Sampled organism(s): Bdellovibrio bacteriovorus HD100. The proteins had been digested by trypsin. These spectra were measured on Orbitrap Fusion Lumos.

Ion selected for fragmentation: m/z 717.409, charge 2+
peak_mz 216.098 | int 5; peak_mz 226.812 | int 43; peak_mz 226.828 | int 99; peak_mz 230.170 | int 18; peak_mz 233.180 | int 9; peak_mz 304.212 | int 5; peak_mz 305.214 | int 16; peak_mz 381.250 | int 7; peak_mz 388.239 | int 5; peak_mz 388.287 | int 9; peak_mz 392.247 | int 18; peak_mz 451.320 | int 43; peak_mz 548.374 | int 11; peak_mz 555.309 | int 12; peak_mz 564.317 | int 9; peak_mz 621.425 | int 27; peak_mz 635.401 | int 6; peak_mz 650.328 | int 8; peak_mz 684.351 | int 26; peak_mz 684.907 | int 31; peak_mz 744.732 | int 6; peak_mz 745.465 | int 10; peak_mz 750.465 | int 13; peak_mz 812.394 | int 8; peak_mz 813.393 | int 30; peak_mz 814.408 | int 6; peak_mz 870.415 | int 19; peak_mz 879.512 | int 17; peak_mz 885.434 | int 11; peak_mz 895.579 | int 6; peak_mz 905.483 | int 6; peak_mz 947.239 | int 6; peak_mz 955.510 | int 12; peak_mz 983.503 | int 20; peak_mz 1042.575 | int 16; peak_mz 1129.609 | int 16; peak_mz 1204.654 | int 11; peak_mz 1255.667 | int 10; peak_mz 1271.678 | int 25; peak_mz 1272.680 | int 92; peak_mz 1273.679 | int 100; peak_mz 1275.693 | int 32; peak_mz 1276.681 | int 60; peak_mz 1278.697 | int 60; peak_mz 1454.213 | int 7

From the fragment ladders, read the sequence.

Given a precursor m/z of 717.409 and a charge of 2+, the neutral mass equals 1432.803 Da.

Start at 19.018 (water plus a proton) and follow the y series from the C-terminus:
y1 451.320: +432.302 = K(+304.21)
y3 621.425: +170.105 = maybe A + V, or G + L/I; order not shown
y4 750.465: +129.040 = E
y5 879.512: +129.047 = E
y6 1042.575: +163.063 = Y
Remainder from the last y ion to MH+: 391.24 = S with the terminal +304.21

b series, read from the N-terminus, starting from a proton (1.007):
b1 392.247: +391.240 = S with the terminal +304.21
b2 555.309: +163.062 = Y
b3 684.351: +129.042 = E
b4 813.393: +129.042 = E
b5 870.415: +57.022 = G
b6 983.503: +113.088 = L/I
Subtracting water and the last b ion from MH+: 432.30 = K(+304.21)

The matched peptide reads [TMTpro]-SYEEGLK[TMTpro] and has a calculated mass of 1432.806 Da. The mass differences alone cannot distinguish L from I.

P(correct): 99%
Ions assigned: 451.320 (y(1)+) | 813.393 (b(4)+) | 621.425 (y(3)+) | 684.351 (b(3)+) | 983.503 (b(6)+) | 870.415 (b(5)+) | 392.247 (b(1)+) | 879.512 (y(5)+) | 1042.575 (y(6)+) | 305.214 (intact tag) | 750.465 (y(4)+) | 555.309 (b(2)+) | 955.510 (a(6)+)